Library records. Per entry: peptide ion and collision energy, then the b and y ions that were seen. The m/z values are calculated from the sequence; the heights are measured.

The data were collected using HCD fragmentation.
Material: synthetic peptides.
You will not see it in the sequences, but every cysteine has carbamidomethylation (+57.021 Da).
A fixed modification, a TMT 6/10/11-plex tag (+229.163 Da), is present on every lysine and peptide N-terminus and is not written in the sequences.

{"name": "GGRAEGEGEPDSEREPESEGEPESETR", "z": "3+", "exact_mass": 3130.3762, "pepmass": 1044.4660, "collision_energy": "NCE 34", "mz_array": [175.119,203.108,276.167,492.241,536.765,642.805,718.337,816.361,886.458,904.401,924.398,1030.438,1072.522,1123.470,1207.531,1216.502,1284.602,1316.542,1346.571,1428.616], "intensity_array": [29,9,70,39,19,21,61,35,22,25,100,56,57,21,43,16,64,17,61,35], "ann": ["y1","y3(2+)","y2","y4","b9(2+)","b11(2+)","y6","y14(2+)","b7","y8","y16(2+)","y18(2+)","b9","y20(2+)","b21(2+)","y22(2+)","b11","y24(2+)","y12","b25(2+)"]}

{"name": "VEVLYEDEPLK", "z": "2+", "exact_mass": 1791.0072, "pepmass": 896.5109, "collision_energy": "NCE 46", "mz_array": [329.239,376.276,458.281,489.360,557.350,586.413,670.434,715.455,833.497,962.540,1077.567], "intensity_array": [39,26,100,5,33,14,14,2,2,1,3], "ann": ["b1","y1","b2","y2","b3","y3","b4","y4","b5","b6","b7"]}

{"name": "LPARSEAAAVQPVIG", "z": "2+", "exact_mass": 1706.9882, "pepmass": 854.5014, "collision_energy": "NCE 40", "mz_array": [189.123,288.192,343.254,385.245,440.307,477.782,511.344,513.303,548.819,598.353,662.383,667.445,710.909,760.443,883.520,954.557,1025.594,1096.631,1195.700,1323.758,1365.749], "intensity_array": [17,3,52,8,1,8,4,41,100,57,94,5,6,2,9,7,12,33,26,22,6], "ann": ["y2","y3","b1","y4","b2","b7(2+)","b3","y5","b9(2+)","b10(2+)","b11(2+)","b4","b12(2+)","b13(2+)","b6","b7","b8","b9","b10","b11","y14"]}

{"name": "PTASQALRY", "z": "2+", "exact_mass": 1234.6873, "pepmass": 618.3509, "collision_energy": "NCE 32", "mz_array": [182.081,338.182,428.271,451.266,499.308,522.303,527.814,586.340,650.362,714.398,737.394,785.435,808.431,898.520,909.479], "intensity_array": [9,7,15,3,21,3,77,16,6,53,19,100,21,44,24], "ann": ["y1","y2","b2","y3","b3","y4","b8(2+)","b4","y5","b5","y6","b6","y7","b7","y8"]}

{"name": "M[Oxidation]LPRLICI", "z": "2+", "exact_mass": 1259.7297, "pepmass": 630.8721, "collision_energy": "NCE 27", "mz_array": [292.133,372.225,377.206,405.217,428.767,485.309,490.290,565.325,771.455], "intensity_array": [100,23,40,8,11,27,28,42,27], "ann": ["y2","b4(2+)","b1","y3","b5(2+)","b6(2+)","b2","b7(2+)","y6"]}